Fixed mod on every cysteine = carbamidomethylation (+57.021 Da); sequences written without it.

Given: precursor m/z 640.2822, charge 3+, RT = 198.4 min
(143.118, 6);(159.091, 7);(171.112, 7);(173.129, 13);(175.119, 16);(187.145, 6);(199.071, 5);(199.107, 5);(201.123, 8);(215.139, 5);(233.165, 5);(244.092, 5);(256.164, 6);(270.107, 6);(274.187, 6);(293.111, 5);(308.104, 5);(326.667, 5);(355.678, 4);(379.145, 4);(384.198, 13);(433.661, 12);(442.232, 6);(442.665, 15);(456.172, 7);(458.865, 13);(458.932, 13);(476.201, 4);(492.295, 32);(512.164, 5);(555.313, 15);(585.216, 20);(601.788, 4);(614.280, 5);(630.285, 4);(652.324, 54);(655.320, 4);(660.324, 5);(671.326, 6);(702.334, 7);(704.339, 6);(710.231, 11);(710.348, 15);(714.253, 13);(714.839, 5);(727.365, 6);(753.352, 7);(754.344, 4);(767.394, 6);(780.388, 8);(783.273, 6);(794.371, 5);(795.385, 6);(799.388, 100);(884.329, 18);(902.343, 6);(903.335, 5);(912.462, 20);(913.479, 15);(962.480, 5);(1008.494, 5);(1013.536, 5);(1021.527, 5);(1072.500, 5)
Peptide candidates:
  [Acetyl]-M[Oxidation]EGNAEESTLFCFAVR, probability 0.90
Modifications: acetylation on the N-terminus and oxidation on M1
Theoretical neutral mass: 1917.8237 Da
Precursor error: +0.6 ppm
Intensity explained: 37%
From protein: Clathrin heavy chain 1 (CLTC, Q00610)
Location: 206-221
Taxon: Homo sapiens
Measured neutral mass: 1917.825 Da
Stretches of unproven order: M1-S8, F13-A14
Ions assigned: y1 = 175.119, y2 = 274.187, y5 2+ = 326.667, int. CFA = 379.145, y4 = 492.295, y5 = 652.324, y6 = 799.388, y7 = 912.462, y8 = 1013.536

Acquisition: Species: Homo sapiens. SILAC arginine labelling, urea lysis, 1:1 mixing, Lys-C and trypsin digestion, HILIC peptide fractionation, nano reversed-phase C18 50 cm column LC-MS/MS on a Q Exactive, Top10 data-dependent acquisition. Conditions of this sample: strain: U2OS; material: whole cell lysate; method: SILAC (light vs heavy arginine), Q Exactive Top10 DDA. Digestion: trypsin. Fragmentation used: HCD.